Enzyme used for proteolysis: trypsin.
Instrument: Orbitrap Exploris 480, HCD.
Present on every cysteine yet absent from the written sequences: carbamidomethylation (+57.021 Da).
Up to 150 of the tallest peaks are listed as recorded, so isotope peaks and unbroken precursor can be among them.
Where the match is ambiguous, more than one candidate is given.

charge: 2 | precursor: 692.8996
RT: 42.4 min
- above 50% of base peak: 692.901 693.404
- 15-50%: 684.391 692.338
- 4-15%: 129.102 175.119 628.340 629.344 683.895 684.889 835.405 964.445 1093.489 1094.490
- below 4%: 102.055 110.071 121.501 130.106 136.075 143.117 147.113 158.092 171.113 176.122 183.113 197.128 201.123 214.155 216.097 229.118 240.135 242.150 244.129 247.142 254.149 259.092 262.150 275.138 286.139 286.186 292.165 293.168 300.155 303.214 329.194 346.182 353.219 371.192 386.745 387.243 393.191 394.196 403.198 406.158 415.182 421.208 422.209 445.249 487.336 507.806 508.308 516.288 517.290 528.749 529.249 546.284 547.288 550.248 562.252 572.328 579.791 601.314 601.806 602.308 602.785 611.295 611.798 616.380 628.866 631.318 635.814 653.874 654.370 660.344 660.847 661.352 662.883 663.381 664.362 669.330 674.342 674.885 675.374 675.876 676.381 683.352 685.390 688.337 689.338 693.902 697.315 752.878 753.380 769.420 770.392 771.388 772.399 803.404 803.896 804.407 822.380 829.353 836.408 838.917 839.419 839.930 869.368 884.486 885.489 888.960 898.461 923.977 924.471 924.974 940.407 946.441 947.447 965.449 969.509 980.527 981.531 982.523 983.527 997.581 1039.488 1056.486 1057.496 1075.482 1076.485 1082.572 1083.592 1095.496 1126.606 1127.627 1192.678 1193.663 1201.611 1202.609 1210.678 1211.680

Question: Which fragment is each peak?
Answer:
175.119 → y1
303.214 → y2
487.336 → y4
616.380 → y5
386.745 → y6++
507.806 → y8++
572.328 → y9++
628.866 → y10++
242.150 → b2
371.192 → b3
769.420 → b6
898.461 → b7
1210.678 → b10
158.092 → y1-NH3
286.186 → y2-NH3
884.486 → y7-NH3
997.581 → y8-NH3
214.155 → a2
683.895 → precursor-H2O++
684.391 → precursor-NH3++
692.901 → precursor++
102.055 → immonium E
176.122 → y1 iso1
387.243 → y6++ iso1
508.308 → y8++ iso1
684.889 → precursor-NH3++ iso1
685.390 → precursor-NH3++ iso2
693.404 → precursor++ iso1
693.902 → precursor++ iso2
885.489 → y7-NH3 iso1
1211.680 → b10 iso1

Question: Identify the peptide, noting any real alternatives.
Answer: QLEIEREAIKR, probability 0.99
Looks chimeric with: YKEEFGDAVGNR [z=2] - b2 292.165, y3 346.182, b3 421.208, y4 445.249, y5 516.288, b4 550.248, y6 631.318, y7 688.337, b5 697.315, y8 835.405, b7 869.368, b8 940.407, y9 964.445, y10 1093.489